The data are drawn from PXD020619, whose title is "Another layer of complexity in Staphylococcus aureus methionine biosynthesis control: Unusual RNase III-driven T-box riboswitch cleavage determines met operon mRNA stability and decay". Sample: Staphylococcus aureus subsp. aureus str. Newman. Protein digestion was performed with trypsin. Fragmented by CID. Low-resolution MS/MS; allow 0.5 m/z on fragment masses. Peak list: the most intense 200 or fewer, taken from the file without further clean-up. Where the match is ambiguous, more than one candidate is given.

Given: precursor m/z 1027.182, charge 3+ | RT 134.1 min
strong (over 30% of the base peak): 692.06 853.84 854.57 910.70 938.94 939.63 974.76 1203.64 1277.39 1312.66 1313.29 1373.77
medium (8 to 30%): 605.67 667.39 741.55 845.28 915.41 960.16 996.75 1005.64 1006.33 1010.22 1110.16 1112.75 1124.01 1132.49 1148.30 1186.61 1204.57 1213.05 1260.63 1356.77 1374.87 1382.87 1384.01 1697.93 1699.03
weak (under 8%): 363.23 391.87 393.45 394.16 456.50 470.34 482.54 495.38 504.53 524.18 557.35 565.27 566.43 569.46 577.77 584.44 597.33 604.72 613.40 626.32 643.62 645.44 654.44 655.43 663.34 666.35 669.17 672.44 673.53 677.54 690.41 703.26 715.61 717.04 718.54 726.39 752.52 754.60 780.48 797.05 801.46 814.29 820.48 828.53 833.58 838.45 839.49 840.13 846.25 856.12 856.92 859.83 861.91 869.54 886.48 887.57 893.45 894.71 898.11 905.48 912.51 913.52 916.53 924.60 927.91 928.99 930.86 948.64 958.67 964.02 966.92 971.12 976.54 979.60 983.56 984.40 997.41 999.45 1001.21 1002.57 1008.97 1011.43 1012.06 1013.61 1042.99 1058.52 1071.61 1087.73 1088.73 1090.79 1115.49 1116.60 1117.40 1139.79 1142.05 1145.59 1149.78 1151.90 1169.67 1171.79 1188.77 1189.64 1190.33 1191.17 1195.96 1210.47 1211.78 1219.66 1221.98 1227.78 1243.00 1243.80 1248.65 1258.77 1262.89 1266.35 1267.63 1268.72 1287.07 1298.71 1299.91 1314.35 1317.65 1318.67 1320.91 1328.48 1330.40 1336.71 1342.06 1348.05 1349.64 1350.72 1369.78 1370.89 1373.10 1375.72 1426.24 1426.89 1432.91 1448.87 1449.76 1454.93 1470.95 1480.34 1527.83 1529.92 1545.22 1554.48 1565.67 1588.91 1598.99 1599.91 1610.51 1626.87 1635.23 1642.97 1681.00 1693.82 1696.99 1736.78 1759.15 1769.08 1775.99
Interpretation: DLNLAEEAYLAGLPQVPNNYNIYDHPK[+8.0142] 99%
Modified residues: a heavy SILAC label on K27 | Formula: C133[13C]6H207N33[15N]2O44 | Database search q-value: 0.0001 | Neutral mass: 3078.524 Da
Annotated peaks: 853.84 y_14²⁺, 938.94 y_16²⁺, 692.06 y_11²⁺, 974.76 y_17²⁺, 1373.77 b_13, 1277.39 y_22²⁺, 1203.64 b_11, 910.70 y_15²⁺, 1312.66 y_23²⁺, 1112.75 y_19²⁺, 1213.05 y_21²⁺, 1148.30 y_20²⁺, 1132.49 b_10, 1260.63 b_12, 1382.87 y_11, 741.55 y_12²⁺, 1204.57 b_11 isotope, 1699.03 b_16 isotope, 1374.87 b_13 isotope, 1697.93 b_16, 667.39 y_5, 1186.61 b_11-NH3, 1384.01 y_11 isotope, 780.48 y_6